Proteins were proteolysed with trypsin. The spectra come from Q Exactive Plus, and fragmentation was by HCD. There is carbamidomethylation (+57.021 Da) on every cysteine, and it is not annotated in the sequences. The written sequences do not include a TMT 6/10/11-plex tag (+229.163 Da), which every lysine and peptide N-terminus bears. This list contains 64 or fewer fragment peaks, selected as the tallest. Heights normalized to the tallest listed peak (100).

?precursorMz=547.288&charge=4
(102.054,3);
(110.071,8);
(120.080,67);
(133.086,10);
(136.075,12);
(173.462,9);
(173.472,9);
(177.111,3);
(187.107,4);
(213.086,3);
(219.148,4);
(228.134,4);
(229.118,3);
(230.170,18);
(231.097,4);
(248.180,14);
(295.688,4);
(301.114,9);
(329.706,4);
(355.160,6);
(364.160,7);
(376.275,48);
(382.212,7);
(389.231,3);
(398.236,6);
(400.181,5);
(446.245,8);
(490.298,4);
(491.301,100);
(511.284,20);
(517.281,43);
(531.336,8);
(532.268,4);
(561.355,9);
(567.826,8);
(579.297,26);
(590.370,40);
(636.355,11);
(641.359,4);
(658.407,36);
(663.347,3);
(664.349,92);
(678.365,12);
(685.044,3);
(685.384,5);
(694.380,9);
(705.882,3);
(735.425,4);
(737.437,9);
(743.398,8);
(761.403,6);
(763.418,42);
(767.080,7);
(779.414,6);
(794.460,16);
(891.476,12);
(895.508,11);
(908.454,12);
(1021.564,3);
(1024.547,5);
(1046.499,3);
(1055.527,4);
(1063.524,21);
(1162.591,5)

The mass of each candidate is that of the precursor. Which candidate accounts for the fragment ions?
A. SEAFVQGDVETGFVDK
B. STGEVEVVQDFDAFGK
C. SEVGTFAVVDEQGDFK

SEAFVQGDVETGFVDK, candidate A. b and y ions with a match: 15 for A, 1 for B and 2 for C.

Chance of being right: 0.99
Labelled peaks: 102.054 is E immonium, 120.080 is F immonium, 213.086 is int. ET-H2O, 228.134 is int. VQ, 229.118 is int. VE, 230.170 is intact tag, 231.097 is int. ET, 295.688 is y3²⁺, 301.114 is int. QGD, 376.275 is y1, 400.181 is int. VQGD, 446.245 is b2, 491.301 is y2, 517.281 is b3, 590.370 is y3, 636.355 is a4, 664.349 is b4, 735.425 is a5, 737.437 is y4, 763.418 is b5, 794.460 is y5, 891.476 is b6, 895.508 is y6, 1024.547 is y7, 1046.499 is b8-NH3, 1063.524 is b8, 1162.591 is b9